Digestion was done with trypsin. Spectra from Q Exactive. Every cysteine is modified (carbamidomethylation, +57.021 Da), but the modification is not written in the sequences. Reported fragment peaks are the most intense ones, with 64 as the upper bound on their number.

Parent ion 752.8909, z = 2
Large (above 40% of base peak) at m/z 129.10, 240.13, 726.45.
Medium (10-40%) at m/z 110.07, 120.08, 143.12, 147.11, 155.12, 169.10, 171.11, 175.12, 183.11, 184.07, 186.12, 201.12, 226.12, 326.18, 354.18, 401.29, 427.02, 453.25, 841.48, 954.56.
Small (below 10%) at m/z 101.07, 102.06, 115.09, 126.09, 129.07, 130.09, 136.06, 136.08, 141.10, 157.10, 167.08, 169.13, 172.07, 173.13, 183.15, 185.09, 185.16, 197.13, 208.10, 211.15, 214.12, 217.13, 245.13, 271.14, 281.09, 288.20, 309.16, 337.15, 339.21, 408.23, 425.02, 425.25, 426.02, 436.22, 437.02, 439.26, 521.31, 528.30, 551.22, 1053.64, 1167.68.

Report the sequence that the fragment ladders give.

Charge 2+ and m/z 752.8909 put the neutral mass of the precursor at 1503.767 Da.

y ladder, starting at 19.018 for water plus a proton, read from the C-terminus:
y1 175.12: +156.10 = R
y2 288.20: +113.08 = L/I
y3 401.29: +113.09 = L/I
y 726.45: +325.16 = an unread stretch
y 841.48: +115.03 = D
y 954.56: +113.08 = L/I
y 1053.64: +99.08 = V
y 1167.68: +114.04 = N
Intact peptide (MH+) less the final y ion: 337.09 = an unread stretch

b ladder, starting at 1.007 for a proton, read from the N-terminus:
b 281.09: +280.08 = an unread stretch
b 551.22: +270.13 = a gap that may be N + R (this step gives no order)

Between the cleavages of b 281.09 and y 1167.68, by the precursor mass: 57.01 = G

From these steps alone: (280.08 Da)GNVLD(325.16 Da)LLR. Mass does not tell L from I, so L stands for either.

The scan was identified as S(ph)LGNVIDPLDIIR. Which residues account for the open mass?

S(ph)L accounts for the 280.08 gap (calc. 280.082).
PLD accounts for the 325.16 gap (calc. 325.164).
Calculated mass 1503.770 Da; observed 1503.767 Da.

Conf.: firm
Annotated peaks:
- y1, 175.12
- b2-H3PO4, 183.11
- b3-H3PO4, 240.13
- GNV internal, 271.14
- b2, 281.09
- y2, 288.20
- b4-H3PO4, 354.18
- y3, 401.29
- IDPL internal, 439.26
- b5-H3PO4, 453.25
- b5, 551.22
- y6, 726.45
- y7, 841.48
- y8, 954.56
- y9, 1053.64
- y10, 1167.68